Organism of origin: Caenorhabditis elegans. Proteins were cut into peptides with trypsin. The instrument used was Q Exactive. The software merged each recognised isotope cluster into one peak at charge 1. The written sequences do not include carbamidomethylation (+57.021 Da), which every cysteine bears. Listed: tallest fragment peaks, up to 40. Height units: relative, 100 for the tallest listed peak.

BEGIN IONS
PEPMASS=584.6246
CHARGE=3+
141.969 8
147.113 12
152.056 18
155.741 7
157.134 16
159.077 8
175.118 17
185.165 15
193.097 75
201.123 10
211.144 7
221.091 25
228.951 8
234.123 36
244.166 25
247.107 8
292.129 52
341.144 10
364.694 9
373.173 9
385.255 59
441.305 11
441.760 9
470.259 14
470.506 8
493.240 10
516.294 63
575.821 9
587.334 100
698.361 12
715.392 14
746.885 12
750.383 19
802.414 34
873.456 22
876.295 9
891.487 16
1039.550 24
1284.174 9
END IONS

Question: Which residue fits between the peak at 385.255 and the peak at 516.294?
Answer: The separation is 131.039, consistent with methionine (M) at residue mass 131.040.

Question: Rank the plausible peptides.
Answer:
- GYALNCTVASQAMPLR - 0.99

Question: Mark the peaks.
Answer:
159.077 → int AS
175.118 → y1
193.097 → a2
201.123 → int TV
211.144 → int PL
221.091 → b2
292.129 → b3
385.255 → y3
516.294 → y4
587.334 → y5
698.361 → y6-NH3
715.392 → y6
802.414 → y7
873.456 → y8

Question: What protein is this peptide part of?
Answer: T-complex protein 1 subunit alpha (cct-1, P41988), residues 216 to 231.

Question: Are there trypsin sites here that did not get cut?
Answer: No.